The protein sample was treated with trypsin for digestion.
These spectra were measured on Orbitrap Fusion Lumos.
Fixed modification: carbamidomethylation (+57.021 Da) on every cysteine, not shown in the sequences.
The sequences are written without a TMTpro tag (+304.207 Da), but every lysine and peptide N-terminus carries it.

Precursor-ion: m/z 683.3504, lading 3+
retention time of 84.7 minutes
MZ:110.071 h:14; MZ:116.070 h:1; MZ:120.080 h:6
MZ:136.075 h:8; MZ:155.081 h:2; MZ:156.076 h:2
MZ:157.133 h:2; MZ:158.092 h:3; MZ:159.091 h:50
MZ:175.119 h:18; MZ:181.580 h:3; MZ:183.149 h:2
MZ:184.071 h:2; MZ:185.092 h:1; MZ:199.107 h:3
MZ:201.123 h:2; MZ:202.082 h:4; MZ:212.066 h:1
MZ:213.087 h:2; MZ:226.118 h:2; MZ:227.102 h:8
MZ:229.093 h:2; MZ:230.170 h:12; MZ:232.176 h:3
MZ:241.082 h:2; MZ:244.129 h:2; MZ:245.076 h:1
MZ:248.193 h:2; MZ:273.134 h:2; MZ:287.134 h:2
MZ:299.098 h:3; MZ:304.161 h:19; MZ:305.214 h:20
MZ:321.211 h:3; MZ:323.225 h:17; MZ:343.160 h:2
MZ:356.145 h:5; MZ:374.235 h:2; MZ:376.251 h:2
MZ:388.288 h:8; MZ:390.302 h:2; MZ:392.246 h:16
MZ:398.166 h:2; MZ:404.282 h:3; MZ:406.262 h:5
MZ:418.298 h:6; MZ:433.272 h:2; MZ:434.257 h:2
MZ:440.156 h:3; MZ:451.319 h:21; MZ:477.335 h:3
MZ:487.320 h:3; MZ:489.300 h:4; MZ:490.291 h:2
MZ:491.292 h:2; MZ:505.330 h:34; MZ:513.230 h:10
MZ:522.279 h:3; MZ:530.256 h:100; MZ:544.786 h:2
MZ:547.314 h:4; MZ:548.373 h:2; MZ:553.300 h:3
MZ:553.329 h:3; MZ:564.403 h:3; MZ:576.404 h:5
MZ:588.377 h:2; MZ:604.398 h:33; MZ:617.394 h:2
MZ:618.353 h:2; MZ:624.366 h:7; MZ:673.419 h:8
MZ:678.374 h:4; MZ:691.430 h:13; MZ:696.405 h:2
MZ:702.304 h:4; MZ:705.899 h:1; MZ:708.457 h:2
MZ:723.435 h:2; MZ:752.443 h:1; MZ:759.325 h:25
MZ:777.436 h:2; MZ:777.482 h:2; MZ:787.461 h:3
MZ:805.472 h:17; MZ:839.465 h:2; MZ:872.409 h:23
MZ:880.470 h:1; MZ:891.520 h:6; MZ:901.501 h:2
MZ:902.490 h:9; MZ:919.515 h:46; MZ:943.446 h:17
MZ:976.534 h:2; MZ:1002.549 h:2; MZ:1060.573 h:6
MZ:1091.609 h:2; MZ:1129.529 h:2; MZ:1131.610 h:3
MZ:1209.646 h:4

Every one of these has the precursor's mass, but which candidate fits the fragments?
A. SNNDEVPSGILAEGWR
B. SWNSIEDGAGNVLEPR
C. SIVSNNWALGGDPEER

Final answer: C, SIVSNNWALGGDPEER.

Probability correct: 0.99
Explained peaks:
y1-NH3	158.09
W immonium	159.09
y1	175.12
int(SN-H2O)	184.07
int(DP-CO)	185.09
int(PE-CO)	199.11
int(SN)	202.08
int(DP)	213.09
int(PE)	227.10
int(NN)	229.09
y2-NH3	287.13
y2	304.16
cleaved tag	305.21
int(LGGD)	343.16
int(PEE)	356.15
b1	392.25
a2	477.34
b2-H2O	487.32
b2	505.33
y4-NH3	513.23
y4	530.26
a3	576.40
b3	604.40
b4-H2O	673.42
b4	691.43
y6	702.30
y7	759.33
a5	777.48
b5-H2O	787.46
b5	805.47
y8	872.41
a6	891.52
b6-H2O	901.50
b6-NH3	902.49
b6	919.52
y9	943.45
y10	1129.53